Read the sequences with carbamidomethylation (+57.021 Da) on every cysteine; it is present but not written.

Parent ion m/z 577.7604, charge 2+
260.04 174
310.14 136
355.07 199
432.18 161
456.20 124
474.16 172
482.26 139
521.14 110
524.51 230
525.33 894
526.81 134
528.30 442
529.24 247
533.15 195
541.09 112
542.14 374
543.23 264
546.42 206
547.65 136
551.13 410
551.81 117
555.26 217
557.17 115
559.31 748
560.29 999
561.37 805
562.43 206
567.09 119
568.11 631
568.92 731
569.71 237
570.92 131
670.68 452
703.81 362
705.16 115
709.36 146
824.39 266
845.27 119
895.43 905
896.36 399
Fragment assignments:
| m/z | ion |
|---|---|
| 310.14 | y2 +YK |
| 482.26 | y4 +GD |
| 709.36 | y7 +GAV |
| 824.39 | y8 +D |
| 895.43 | y9 +A |
| 528.30 | y10^2 +C |
| 260.04 | b2 +VC |
| 845.27 | b9 |
| 568.92 | precursor-18^2 |
| 896.36 | y9 M+1 |
Sequences that fit:
#1 VCADGAVGDYK	0.99
Molecular formula: C48H75N13O18S | Share of listed intensity explained: 27% | Cleavages seen: 6 of 10 | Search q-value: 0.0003 | Observed mass: 1153.506 Da

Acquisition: The digesting enzyme was trypsin. Fragmentation mode: CID. Fragment tolerance: 0.5 m/z.